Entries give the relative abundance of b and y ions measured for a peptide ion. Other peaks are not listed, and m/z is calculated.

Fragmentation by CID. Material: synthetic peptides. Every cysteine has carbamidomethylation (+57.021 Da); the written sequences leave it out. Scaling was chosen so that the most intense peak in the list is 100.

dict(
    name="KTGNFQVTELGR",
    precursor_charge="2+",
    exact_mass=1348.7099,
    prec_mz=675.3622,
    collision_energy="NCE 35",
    mz_array=np.array([230.15,232.14,287.17,337.70,345.22,388.21,401.21,438.73,474.27,475.26,503.25,532.28,548.28,560.79,575.31,588.31,611.31,775.41,802.44,876.46,949.51,1005.50,1063.55,1118.58,1120.57,1175.61,1221.62]),
    intensity_array=np.array([3,4,2,1,43,1,5,2,13,3,3,2,8,2,59,2,22,19,58,3,49,28,15,10,73,6,100]),
    annotation=["b2+","y2+","b3+","y6++","y3+","b7++","b4+","b8++","y4+","y8++","b9++","y9++","b5+","y10++","y5+","b11++","y11++","b7+","y7+","b8+","y8+","b9+","y9+","b10+","y10+","b11+","y11+"]
)

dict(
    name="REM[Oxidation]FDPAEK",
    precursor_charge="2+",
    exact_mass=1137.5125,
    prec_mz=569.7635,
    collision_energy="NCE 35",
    mz_array=np.array([276.16,280.14,286.15,347.19,348.14,396.67,427.19,432.19,433.19,444.25,491.71,496.71,559.27,580.25,695.28,706.34,792.33,853.38,863.37,982.42,992.41]),
    intensity_array=np.array([3,1,1,1,1,1,1,1,1,93,1,1,1,1,100,1,1,1,4,1,7]),
    annotation=["y2+","y5++","b2+","y3+","b5++","b6++","y7++","b7++","b3+","y4+","y8++","b8++","y5+","b4+","b5+","y6+","b6+","y7+","b7+","y8+","b8+"]
)

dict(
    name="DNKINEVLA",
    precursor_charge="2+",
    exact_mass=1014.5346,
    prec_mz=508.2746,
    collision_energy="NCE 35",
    mz_array=np.array([203.14,230.08,236.13,302.21,358.17,393.74,407.21,431.25,450.76,463.75,471.26,545.29,585.30,658.38,714.34,786.47,813.41,900.51,926.49]),
    intensity_array=np.array([12,1,1,4,5,4,18,3,6,100,7,4,5,2,11,3,52,1,3]),
    annotation=["y2+","b2+","b4++","y3+","b3+","y7++","b7++","y4+","y8++","b8++","b4+","y5+","b5+","y6+","b6+","y7+","b7+","y8+","b8+"]
)

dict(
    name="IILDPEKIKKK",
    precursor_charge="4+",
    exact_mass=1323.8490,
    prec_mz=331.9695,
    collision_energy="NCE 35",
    mz_array=np.array([135.11,138.11,147.11,202.15,215.50,227.18,258.51,258.70,275.21,290.86,322.74,340.26,350.89,366.90,387.27,393.59,403.30,404.60,435.79,455.29,461.78,493.31,516.39,549.85,552.34,606.39,644.48,870.58]),
    intensity_array=np.array([1,1,2,1,1,15,1,1,1,100,5,1,1,66,1,1,1,44,22,17,1,8,1,3,1,1,1,1]),
    annotation=["y3+++","y2++","y1+","y3++","y5+++","b2+","y6+++","y4++","y2+","y7+++","y5++","b3+","b9+++","y9+++","y6++","b10+++","y3+","y10+++","y7++","b4+","b8++","y8++","y4+","y9++","b5+","y10++","y5+","y7+"]
)

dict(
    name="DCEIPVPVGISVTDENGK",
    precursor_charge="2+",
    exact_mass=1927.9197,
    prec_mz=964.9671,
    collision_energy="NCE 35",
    mz_array=np.array([276.06,318.18,405.11,447.22,510.25,518.19,559.79,562.25,608.31,615.24,657.85,663.29,706.38,714.31,762.36,762.92,811.37,827.44,849.39,907.45,910.43,967.46,1019.50,1080.54,1118.57,1167.57,1215.62,1266.64,1314.69,1367.69,1411.74,1482.71,1524.83,1611.76,1653.87,1725.80,1782.82]),
    intensity_array=np.array([1,1,17,1,1,23,1,1,3,2,1,5,7,20,2,6,1,1,15,1,10,1,20,11,1,1,79,3,2,1,100,1,3,1,1,1,1]),
    annotation=["b2+","y3+","b3+","y4+","y10++","b4+","y11++","y5+","y12++","b5+","y13++","y6+","y14++","b6+","y7+","y15++","b7+","y16++","y8+","y17++","b8+","b9+","y10+","b10+","y11+","b11+","y12+","b12+","y13+","b13+","y14+","b14+","y15+","b15+","y16+","b16+","b17+"]
)

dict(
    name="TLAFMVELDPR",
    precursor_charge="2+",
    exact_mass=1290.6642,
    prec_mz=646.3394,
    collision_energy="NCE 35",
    mz_array=np.array([215.14,272.17,286.18,315.17,364.70,387.20,430.22,433.24,500.28,503.75,539.27,564.29,629.33,663.35,728.39,792.40,859.43,905.48,1006.50,1020.51,1077.54,1117.56]),
    intensity_array=np.array([9,100,12,2,1,32,3,11,24,5,23,20,63,16,48,18,34,45,29,91,38,4]),
    annotation=["b2+","y2+","b3+","y5++","y6++","y3+","y7++","b4+","y4+","y8++","y9++","b5+","y5+","b6+","y6+","b7+","y7+","b8+","y8+","b9+","y9+","b10+"]
)

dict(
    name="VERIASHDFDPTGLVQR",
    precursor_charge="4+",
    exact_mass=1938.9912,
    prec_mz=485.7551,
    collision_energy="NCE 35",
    mz_array=np.array([152.09,175.12,193.11,201.63,229.12,249.66,258.17,265.15,285.17,286.68,303.18,303.49,328.69,337.20,352.51,385.22,385.73,390.86,397.22,402.25,423.21,428.88,443.24,454.73,456.89,457.89,475.90,481.57,498.30,513.59,515.33,519.27,528.27,546.61,569.34,571.30,572.35,574.29,585.78,589.30,614.31,634.31,642.82,656.37,673.40,684.83,713.34,721.85,769.88,770.45,793.43,819.42,856.45,885.48,908.46,1170.55]),
    intensity_array=np.array([1,3,1,10,1,1,6,1,3,19,41,41,2,1,1,6,6,4,8,100,13,4,3,12,35,8,7,3,7,25,17,1,2,25,3,1,33,4,33,2,2,12,2,6,2,48,84,1,29,29,1,1,1,1,1,2]),
    annotation=["y2++","y1+","b3++","y3++","b2+","b4++","y4++","b7+++","b5++","y5++","y2+","b8+++","b6++","y6++","b9+++","b3+","y7++","b10+++","b7++","y3+","b11+++","y11+++","y8++","b8++","b12+++","y12+++","b13+++","y13+++","b4+","b14+++","y4+","y14+++","b9++","b15+++","b5+","y15+++","y5+","y10++","b10++","b16+++","y16+++","b11++","y11++","b6+","y6+","b12++","b13++","y13++","b14++","y7+","b7+","b15++","y15++","y8+","b8+","b10+"]
)

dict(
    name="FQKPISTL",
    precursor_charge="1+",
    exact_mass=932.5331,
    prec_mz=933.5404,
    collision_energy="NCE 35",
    mz_array=np.array([276.13,320.18,404.23,433.27,501.28,530.32,614.37,658.41,701.40,786.47,802.45]),
    intensity_array=np.array([10,3,10,1,2,100,33,71,35,2,64]),
    annotation=["b2+","y3+","b3+","y4+","b4+","y5+","b5+","y6+","b6+","y7+","b7+"]
)

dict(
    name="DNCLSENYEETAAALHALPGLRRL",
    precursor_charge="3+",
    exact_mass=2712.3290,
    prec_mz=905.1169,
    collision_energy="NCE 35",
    mz_array=np.array([279.20,288.20,356.23,390.11,412.78,444.30,448.30,503.19,516.82,557.39,573.37,590.22,608.89,614.41,644.40,711.46,719.27,730.45,794.97,824.55,833.31,859.49,895.58,941.02,945.40,996.37,998.04,1032.64,1050.47,1062.56,1078.98,1106.08,1125.42,1135.52,1145.73,1162.62,1213.57,1216.76,1242.64,1254.46,1287.80,1291.62,1299.66,1355.51,1358.84,1426.54,1497.58,1568.62,1681.70,1818.76,1889.80]),
    intensity_array=np.array([1,1,3,6,4,1,3,2,5,1,4,2,3,1,4,1,2,4,4,2,1,15,1,16,1,2,32,1,1,27,1,100,1,2,1,39,1,1,9,1,1,1,1,1,1,1,1,1,1,1,1]),
    annotation=["y4++","y2+","y6++","b3+","y7++","y3+","y8++","b4+","y9++","y4+","y10++","b5+","y11++","y5+","y12++","y6+","b6+","y14++","y15++","y7+","b7+","y16++","y8+","y17++","b17++","b8+","y18++","y9+","b19++","y19++","b20++","y20++","b9+","b21++","y10+","y21++","b22++","y11+","y22++","b10+","y12+","b23++","y23++","b11+","y13+","b12+","b13+","b14+","b15+","b16+","b17+"]
)

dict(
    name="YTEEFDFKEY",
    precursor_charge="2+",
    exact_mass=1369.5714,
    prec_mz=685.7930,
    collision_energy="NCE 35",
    mz_array=np.array([265.12,311.12,351.16,394.16,424.69,439.22,489.22,523.20,530.73,553.74,586.29,595.26,604.26,670.27,701.31,785.30,848.38,932.37,977.43,1060.46,1106.47,1189.50,1207.52]),
    intensity_array=np.array([34,14,1,12,3,65,2,40,5,6,100,46,17,25,59,43,87,44,54,52,88,71,16]),
    annotation=["b2+","y2+","y5++","b3+","y6++","y3+","y7++","b4+","b8++","y8++","y4+","b9++","y9++","b5+","y5+","b6+","y6+","b7+","y7+","b8+","y8+","b9+","y9+"]
)

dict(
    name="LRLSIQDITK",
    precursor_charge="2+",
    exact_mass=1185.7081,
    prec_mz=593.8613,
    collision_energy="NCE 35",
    mz_array=np.array([248.16,270.19,292.20,302.67,356.23,359.21,361.24,383.28,413.74,459.27,470.28,470.31,476.27,520.81,537.32,583.39,604.33,711.45,717.41,804.45,826.48,917.53,939.56,1040.61]),
    intensity_array=np.array([18,4,1,1,1,1,30,2,7,1,3,3,9,14,2,7,2,15,2,5,100,14,51,30]),
    annotation=["y2+","b2+","b5++","y5++","b6++","y6++","y3+","b3+","b7++","y8++","b8++","b4+","y4+","b9++","y9++","b5+","y5+","b6+","y6+","y7+","b7+","y8+","b8+","b9+"]
)

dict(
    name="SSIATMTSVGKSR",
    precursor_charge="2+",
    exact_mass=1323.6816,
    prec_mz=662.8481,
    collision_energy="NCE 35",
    mz_array=np.array([262.15,288.16,317.19,359.19,367.71,390.25,433.23,447.27,460.24,483.76,519.27,532.28,546.34,575.79,575.82,591.28,619.33,633.37,692.33,734.42,779.36,865.46,878.43,935.45,966.50,1037.54,1063.55,1150.58,1150.62,1237.66]),
    intensity_array=np.array([19,12,11,18,4,20,12,60,14,30,85,18,38,58,58,23,90,100,6,96,12,79,11,9,89,66,15,16,16,2]),
    annotation=["y2+","b3+","y6++","b4+","y7++","y3+","y8++","y4+","b5+","y9++","y10++","b11++","y5+","b12++","y11++","b6+","y12++","y6+","b7+","y7+","b8+","y8+","b9+","b10+","y9+","y10+","b11+","b12+","y11+","y12+"]
)

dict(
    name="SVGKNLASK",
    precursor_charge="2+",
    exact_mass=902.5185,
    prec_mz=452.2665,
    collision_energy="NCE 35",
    mz_array=np.array([147.11,187.11,234.14,244.13,300.18,305.18,330.71,335.70,359.22,372.22,379.21,408.75,418.27,486.27,532.31,599.35,660.40,670.39,717.43,757.42,816.49]),
    intensity_array=np.array([4,15,9,2,1,5,3,1,82,1,1,13,5,2,21,4,5,10,100,7,1]),
    annotation=["y1+","b2+","y2+","b3+","b6++","y3+","y6++","b7++","y7++","b4+","b8++","y8++","y4+","b5+","y5+","b6+","y6+","b7+","y7+","b8+","y8+"]
)